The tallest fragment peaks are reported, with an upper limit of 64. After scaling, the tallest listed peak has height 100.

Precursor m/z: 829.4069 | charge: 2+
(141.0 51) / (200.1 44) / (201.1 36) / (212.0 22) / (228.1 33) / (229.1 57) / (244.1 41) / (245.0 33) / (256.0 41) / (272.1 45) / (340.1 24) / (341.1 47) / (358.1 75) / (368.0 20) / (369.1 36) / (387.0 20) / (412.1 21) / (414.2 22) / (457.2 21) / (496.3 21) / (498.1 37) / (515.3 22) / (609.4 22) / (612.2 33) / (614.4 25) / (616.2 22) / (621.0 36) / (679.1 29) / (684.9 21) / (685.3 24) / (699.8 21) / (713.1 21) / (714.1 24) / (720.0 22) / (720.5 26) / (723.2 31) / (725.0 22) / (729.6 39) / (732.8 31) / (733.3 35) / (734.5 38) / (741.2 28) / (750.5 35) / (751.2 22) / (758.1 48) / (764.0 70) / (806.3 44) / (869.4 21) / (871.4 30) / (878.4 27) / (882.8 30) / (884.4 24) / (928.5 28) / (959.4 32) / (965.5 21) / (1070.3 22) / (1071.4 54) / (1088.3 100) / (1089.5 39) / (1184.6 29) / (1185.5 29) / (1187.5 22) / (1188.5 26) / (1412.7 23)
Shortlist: {"LDELVEFAENPEPR": "99%"}
Mods: none; Calculated monoisotopic mass: 1656.7995 Da; Intensity explained: 26%; Bonds covered: 9 of 13; Source protein: von Willebrand factor, type A (Tery_2368, Q112I6); Residues: 3-16; Protein's organism: Trichodesmium erythraeum; Measured neutral mass: 1656.799 Da; Order not fixed by the main ion series: L1-D2, F7-A8, P11-E12, P13-R14
Fragment assignments: 1088.3 y9 | 358.1 b3 | 229.1 b2 | 272.1 y2 | 1089.5 y9 isotope | 498.1 y4 | 612.2 y5 | 959.4 y8 | 741.2 y6 | 340.1 b3-H2O | 1412.7 y12-NH3 | 1187.5 y10 | 212.0 b2-NH3

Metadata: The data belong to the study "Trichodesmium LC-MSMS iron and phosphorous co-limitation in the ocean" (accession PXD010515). Material from Trichodesmium erythraeum IMS101 was analysed. The digesting enzyme was trypsin. Instrument: Orbitrap Fusion. Low-resolution MS/MS; allow 0.5 m/z on fragment masses.